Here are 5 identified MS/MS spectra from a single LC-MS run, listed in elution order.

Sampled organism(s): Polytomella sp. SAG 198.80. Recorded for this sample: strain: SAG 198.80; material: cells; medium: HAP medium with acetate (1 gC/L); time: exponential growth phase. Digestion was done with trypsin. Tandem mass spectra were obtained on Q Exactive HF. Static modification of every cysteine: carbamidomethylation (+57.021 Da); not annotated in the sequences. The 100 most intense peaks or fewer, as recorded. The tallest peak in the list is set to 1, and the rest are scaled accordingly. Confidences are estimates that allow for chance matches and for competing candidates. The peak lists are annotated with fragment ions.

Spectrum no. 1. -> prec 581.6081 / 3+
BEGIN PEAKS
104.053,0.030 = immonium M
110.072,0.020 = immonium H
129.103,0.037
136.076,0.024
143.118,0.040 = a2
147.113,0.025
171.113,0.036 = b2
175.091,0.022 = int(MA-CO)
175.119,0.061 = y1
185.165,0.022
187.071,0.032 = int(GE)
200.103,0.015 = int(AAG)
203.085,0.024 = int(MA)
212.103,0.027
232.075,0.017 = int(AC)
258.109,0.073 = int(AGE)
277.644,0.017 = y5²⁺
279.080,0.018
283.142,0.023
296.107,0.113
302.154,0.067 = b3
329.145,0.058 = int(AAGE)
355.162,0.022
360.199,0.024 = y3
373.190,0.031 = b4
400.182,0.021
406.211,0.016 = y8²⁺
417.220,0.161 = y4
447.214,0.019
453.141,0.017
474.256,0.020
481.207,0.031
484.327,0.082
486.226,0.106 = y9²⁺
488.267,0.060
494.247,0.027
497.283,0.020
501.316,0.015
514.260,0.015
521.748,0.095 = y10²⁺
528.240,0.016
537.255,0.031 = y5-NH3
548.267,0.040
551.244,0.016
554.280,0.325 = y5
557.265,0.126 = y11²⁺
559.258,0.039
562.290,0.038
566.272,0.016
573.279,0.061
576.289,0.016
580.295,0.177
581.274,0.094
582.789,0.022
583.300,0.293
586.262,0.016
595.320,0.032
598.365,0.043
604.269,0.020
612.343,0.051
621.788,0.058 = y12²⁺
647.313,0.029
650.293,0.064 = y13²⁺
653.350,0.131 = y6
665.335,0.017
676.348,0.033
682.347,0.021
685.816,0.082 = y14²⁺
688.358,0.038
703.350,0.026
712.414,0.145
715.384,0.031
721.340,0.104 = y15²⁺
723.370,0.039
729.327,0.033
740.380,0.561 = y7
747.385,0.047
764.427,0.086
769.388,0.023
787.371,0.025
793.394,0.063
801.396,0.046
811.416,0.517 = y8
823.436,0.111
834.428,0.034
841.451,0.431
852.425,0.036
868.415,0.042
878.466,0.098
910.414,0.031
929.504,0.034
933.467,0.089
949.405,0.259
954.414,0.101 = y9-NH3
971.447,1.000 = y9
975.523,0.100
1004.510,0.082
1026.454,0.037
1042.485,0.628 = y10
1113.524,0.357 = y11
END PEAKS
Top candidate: GLMAAGEAACASVHGANR
Match probability: 99%
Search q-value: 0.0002
From protein: Succinate dehydrogenase [ubiquinone] flavoprotein subunit, mitochondrial (PPAR00522_LOCUS1263, A0A7S0UQ10)
Residues: 410-427

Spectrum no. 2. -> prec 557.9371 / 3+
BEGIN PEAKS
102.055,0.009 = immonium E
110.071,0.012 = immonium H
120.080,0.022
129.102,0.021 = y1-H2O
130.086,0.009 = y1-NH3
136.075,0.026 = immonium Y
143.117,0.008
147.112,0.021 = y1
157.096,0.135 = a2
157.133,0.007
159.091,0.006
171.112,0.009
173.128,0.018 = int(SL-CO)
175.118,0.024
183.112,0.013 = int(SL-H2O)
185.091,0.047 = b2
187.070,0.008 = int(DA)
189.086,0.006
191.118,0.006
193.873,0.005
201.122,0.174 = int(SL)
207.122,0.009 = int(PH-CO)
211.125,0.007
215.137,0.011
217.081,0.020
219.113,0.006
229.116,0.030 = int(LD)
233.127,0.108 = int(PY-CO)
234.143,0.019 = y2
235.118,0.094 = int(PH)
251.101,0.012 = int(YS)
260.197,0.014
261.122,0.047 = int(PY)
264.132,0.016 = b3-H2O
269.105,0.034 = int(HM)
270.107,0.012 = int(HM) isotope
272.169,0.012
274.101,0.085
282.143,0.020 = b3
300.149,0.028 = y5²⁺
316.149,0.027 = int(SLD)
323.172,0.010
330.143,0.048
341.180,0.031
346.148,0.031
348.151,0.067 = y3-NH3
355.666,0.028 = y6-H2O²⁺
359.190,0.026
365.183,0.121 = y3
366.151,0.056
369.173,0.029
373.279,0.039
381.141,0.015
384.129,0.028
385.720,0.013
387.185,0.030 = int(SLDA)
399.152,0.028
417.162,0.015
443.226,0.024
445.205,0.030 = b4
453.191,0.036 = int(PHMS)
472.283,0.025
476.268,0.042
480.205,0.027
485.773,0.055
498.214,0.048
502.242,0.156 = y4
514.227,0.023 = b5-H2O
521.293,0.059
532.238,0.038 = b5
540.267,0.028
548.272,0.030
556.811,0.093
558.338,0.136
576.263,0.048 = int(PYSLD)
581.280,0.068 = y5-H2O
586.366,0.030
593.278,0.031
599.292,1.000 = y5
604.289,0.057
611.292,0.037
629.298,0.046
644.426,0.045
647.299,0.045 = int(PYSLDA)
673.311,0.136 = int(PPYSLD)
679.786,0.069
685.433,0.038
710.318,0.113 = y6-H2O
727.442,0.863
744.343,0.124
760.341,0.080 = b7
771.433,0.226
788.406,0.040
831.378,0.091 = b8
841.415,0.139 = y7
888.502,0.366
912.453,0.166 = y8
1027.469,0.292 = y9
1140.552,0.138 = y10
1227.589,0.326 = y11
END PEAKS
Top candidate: SPPYSLDALEPHMSK
Match probability: 99%
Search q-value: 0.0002
From protein: superoxide dismutase (PPAR00522_LOCUS9956, A0A7S0YFL5)
Residues: 35-49

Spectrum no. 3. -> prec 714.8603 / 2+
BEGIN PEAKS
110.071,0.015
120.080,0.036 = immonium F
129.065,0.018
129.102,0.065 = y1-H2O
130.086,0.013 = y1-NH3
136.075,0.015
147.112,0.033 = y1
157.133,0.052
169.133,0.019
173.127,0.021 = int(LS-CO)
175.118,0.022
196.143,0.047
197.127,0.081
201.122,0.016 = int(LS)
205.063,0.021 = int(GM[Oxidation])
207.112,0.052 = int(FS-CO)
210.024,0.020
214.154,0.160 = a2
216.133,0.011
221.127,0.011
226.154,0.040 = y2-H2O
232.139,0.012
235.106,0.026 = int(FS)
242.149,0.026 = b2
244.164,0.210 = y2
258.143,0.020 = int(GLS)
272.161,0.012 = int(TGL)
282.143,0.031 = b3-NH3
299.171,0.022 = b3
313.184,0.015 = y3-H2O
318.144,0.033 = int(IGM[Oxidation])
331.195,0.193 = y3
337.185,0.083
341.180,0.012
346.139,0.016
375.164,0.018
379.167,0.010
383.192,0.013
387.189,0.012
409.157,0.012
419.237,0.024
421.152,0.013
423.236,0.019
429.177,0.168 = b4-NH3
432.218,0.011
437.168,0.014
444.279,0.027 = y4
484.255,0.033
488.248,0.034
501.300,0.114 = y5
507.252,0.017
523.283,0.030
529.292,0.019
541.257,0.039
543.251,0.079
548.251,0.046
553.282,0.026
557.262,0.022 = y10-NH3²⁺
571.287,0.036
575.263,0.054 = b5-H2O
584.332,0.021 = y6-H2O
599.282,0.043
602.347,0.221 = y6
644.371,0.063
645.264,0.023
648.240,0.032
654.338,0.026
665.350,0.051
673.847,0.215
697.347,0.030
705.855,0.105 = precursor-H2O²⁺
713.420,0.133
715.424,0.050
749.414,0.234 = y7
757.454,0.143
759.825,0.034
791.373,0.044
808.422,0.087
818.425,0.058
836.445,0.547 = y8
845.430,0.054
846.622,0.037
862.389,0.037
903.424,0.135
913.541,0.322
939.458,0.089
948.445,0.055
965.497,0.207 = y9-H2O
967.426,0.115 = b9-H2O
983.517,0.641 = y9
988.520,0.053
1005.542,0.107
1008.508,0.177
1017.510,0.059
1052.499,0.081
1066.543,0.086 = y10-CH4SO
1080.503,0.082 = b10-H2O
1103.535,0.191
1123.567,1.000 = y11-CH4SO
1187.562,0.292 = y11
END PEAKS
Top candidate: QIGM[Oxidation]FSFTGLSPK
Match probability: 99%
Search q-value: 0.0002
From protein: Aspartate aminotransferase (PPAR00522_LOCUS18601, A0A7S0YPE3)
Residues: 392-404

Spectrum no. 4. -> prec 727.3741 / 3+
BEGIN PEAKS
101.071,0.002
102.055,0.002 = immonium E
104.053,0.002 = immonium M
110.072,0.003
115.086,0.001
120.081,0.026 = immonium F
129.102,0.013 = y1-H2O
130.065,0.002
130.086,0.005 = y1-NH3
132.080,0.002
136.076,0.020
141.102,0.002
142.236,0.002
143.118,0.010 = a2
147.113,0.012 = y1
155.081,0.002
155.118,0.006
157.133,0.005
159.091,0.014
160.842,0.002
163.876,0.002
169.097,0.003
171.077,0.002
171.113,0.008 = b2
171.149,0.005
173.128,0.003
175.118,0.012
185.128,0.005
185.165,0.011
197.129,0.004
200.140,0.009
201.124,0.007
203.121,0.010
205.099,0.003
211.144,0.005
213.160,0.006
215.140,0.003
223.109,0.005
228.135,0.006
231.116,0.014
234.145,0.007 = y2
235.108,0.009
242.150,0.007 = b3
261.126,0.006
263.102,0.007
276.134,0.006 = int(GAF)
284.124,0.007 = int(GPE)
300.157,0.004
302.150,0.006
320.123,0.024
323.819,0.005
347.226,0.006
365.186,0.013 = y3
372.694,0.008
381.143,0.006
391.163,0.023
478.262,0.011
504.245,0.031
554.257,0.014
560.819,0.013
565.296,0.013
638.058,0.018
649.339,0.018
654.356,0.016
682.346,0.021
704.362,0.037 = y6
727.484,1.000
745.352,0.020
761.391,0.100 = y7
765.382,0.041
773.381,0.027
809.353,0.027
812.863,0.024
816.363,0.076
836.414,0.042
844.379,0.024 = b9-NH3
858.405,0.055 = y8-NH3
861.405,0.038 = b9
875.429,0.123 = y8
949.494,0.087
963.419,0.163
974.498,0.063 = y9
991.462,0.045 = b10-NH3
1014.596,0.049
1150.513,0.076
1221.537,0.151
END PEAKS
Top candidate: AVANETGAFFVVVNGPEIMSK
Match probability: 99%
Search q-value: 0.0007
From protein: Cell division cycle protein 48 (PPAR00522_LOCUS7391, A0A6U0V8L6)
Residues: 259-279

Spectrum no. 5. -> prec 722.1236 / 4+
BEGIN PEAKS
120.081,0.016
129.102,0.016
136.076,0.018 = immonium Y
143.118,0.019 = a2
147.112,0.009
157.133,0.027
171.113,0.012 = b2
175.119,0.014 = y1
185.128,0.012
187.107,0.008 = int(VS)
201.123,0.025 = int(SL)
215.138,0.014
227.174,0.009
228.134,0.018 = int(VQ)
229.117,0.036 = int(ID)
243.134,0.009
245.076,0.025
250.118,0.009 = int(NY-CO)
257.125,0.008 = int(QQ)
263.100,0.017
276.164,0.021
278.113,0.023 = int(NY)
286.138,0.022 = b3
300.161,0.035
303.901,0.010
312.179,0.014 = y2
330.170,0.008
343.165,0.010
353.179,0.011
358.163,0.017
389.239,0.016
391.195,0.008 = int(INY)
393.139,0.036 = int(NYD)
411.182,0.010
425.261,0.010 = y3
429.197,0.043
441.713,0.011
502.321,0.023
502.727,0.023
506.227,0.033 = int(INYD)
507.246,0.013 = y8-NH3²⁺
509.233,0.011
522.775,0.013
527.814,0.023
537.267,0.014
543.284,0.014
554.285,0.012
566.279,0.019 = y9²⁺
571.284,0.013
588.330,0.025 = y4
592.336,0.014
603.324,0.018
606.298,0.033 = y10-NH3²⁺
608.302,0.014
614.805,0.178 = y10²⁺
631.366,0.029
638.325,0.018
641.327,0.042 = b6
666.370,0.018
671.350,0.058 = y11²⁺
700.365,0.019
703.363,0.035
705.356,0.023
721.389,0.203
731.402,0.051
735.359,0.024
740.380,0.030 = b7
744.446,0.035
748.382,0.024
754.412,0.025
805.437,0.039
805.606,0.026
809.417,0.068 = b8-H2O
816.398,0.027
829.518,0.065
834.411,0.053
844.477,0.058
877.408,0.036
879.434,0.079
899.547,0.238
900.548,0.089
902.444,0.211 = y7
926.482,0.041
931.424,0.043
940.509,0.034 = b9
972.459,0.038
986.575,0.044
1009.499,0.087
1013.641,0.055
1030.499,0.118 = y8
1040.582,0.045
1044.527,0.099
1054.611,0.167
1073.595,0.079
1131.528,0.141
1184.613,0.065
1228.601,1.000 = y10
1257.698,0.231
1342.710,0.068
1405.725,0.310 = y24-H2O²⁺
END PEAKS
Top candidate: GIDVQQVSLVINYDLPTQAENYLHR
Match probability: 99%
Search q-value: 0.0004
From protein: RNA helicase (PPAR00522_LOCUS20516, A0A7S0VIB7)
Residues: 351-375
Probably co-isolated: ELQSELIELLEK/2 at m/z 722.40, with 147.112 y1 | 243.134 b2 | 389.239 y3 | 502.321 y4 | 631.366 y5 | 744.446 y6 | 986.575 y8